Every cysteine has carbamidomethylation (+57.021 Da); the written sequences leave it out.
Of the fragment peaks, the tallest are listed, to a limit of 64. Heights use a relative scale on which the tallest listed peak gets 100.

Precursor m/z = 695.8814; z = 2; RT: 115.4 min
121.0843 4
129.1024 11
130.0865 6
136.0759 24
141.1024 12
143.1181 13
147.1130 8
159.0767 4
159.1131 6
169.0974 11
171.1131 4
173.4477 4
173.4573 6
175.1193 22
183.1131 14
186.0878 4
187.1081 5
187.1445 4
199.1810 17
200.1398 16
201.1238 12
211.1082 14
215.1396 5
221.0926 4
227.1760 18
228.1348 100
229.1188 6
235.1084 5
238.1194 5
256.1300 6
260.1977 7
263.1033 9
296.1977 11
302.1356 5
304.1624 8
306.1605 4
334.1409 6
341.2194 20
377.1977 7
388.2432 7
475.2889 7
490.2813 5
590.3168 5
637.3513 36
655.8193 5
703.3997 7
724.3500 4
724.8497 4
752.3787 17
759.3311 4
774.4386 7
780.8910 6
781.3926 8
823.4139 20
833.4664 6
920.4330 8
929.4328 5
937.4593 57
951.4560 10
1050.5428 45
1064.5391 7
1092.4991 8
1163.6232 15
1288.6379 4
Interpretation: LNILNADFLAMR
Match confidence: tentative
Also possible: INILNADFLAMR, tentative
Leucine and isoleucine cannot be told apart here.
Peak labels (best match):
175.12	y1
306.16	y2
377.20	y3
490.28	y4
637.35	y5
752.38	y6
823.41	y7
937.46	y8
1050.54	y9
1163.62	y10
228.13	b2
341.22	b3
920.43	y8-NH3
211.11	b2-NH3
200.14	a2
186.09	int. NA
199.18	int. IL-CO
227.18	int. IL
235.11	int. DF-CO
263.10	int. DF
334.14	int. ADF

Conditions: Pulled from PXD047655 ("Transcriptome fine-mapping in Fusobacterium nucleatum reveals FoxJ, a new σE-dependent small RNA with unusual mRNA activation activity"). The sample originates from Fusobacterium nucleatum subsp. nucleatum ATCC 23726. Sample conditions: strain: ATCC 23726; material: cells; genome: NZ_CP028109.1. Proteins were subjected to digestion with trypsin. Instrument: Orbitrap Fusion, HCD.